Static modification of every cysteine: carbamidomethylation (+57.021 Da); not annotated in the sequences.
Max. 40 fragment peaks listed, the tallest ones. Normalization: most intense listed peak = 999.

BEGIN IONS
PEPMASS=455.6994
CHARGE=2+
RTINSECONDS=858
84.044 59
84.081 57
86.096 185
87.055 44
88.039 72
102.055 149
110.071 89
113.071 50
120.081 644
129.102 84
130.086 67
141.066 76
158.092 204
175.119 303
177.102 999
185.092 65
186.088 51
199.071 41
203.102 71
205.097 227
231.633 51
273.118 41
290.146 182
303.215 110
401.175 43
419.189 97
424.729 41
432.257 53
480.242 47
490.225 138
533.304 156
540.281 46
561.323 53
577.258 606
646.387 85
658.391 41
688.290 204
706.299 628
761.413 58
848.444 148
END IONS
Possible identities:
#1 GFESAEDR	secure
Modified residues: none | Precursor mass error: +1.6 ppm | Matched intensity: 72% | Bonds covered: 6 of 7 | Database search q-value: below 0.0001 | Protein match: Rab 5 (TGME49_267810, A0A125YT53) | Measured neutral mass: 909.384 Da
Assigned peaks:
  84.044 imm. E-H2O
  88.039 imm. D
  102.055 imm. E
  120.081 imm. F
  158.092 y1-NH3
  175.119 y1
  177.102 a2
  205.097 b2
  273.118 y2-NH3
  290.146 y2
  401.175 y3-H2O
  419.189 y3
  490.225 y4
  577.258 y5
  688.290 y6-H2O
  706.299 y6
Looks chimeric with: NATTESDLTEKR (3+, m/z 455.56): b2 186.088, y2 303.215, y3 432.257, y4 533.304, y5 646.387, y6 761.413, y7 848.444

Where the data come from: The sample was sourced from Toxoplasma gondii ME49. Sample details: strain: ME49; extract: in-gel tryptic digest. For digestion, trypsin was used. Data acquired on Orbitrap Eclipse.